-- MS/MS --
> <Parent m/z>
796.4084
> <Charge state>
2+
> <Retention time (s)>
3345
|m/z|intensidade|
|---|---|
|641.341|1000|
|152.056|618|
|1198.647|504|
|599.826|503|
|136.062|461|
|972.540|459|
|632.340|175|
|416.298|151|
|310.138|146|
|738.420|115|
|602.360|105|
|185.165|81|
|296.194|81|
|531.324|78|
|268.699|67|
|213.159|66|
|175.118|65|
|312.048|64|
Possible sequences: {"VLT(+79.97)PEEQLADKLR": 0.99}
Mods: phosphorylation on T3
Elemental formula: C66H115N18O25P
Monoisotopic mass: 1590.8018 Da
Share of listed intensity explained: 65%
Bonds covered: 7 of 12
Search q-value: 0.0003
Taxon: Homo sapiens
Measured neutral mass: 1590.802 Da
Order not fixed by the main ion series: V1-L2, P4-E5, E6-L8, K11-L12
Peak assignments: 641.341 is y11-H3PO4(2+) | 1198.647 is y10 | 599.826 is y10(2+) | 972.540 is y8 | 416.298 is y3 | 602.360 is y5 | 185.165 is a2 | 296.194 is b3-H3PO4 | 531.324 is y4 | 213.159 is b2 | 175.118 is y1

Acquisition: Sample origin: Homo sapiens. Sample conditions: material: cancer cell line. The proteins underwent trypsin digestion. The data come from Q Exactive Plus.